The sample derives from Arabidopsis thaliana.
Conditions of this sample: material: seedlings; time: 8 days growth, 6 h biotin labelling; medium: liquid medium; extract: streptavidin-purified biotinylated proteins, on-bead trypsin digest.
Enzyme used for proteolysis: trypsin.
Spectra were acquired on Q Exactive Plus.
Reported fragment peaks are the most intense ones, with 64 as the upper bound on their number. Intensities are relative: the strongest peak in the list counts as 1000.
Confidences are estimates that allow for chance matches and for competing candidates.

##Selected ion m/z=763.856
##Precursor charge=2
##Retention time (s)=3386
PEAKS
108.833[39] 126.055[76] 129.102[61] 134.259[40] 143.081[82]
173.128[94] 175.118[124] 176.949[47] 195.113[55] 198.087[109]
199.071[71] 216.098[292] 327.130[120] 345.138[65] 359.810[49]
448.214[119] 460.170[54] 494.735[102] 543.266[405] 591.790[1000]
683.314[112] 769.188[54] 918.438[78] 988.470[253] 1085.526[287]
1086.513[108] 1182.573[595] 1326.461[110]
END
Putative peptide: NTEPPPSIQDASDR
Match probability: 90%
Formula: C62H99N19O26
Share of listed intensity explained: 78%
Cleavages seen: 6 of 13
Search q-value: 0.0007
Order taken from the database: N1-T2, P6-D10, A11-D13
Fragment annotation: 175.118: y1 | 448.214: y4 | 988.470: y9 | 494.735: y9^2 | 1085.526: y10 | 543.266: y10^2 | 1182.573: y11 | 591.790: y11^2 | 216.098: b2 | 345.138: b3 | 198.087: b2-H2O | 199.071: b2-NH3 | 327.130: b3-H2O | 195.113: PP internal